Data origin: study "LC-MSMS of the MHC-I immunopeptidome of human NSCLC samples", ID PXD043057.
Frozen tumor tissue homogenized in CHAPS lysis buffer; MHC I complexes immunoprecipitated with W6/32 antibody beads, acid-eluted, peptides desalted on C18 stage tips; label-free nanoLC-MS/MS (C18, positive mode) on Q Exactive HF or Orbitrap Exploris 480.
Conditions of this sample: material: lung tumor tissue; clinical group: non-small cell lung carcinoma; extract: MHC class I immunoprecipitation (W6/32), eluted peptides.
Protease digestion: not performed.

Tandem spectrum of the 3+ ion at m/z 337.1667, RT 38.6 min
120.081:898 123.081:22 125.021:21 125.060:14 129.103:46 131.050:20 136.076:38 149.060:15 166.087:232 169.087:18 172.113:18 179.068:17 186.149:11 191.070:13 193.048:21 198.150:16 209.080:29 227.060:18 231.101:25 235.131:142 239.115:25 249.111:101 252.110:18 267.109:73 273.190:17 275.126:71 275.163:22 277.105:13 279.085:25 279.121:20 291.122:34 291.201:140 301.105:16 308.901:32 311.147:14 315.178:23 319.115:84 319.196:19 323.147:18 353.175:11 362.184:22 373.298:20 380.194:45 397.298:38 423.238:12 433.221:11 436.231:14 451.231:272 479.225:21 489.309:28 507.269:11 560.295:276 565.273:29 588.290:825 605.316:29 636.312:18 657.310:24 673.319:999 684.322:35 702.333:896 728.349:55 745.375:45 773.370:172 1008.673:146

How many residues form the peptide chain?
The peptide has 9 residues.

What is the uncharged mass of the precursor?
1008.478 Da [(m/z − 1.00728) × 3].

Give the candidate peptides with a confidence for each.
HEIAHNAAF 99%

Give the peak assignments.
ion	m/z
y1	166.09
b2	267.11
b3	380.19
b4	451.23
b5	588.29
b6	702.33
b7	773.37
b3-H2O	362.18
b4-H2O	433.22
b6-H2O	684.32
a2	239.12
a4	423.24
a5	560.30
a7	745.38
internal HN	252.11
internal AHN	323.15
internal IAHN	436.23
Imm-F	120.08

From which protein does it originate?
Sphingolipid delta(4)-desaturase DES1 (DEGS1, O15121), residues 89 to 97.

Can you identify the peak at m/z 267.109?
The peak at m/z 267.109 belongs to b2, i.e. the first 2 residues (HE), charge 1+.

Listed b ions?
b2, b3, b4, b5, b6 and b7.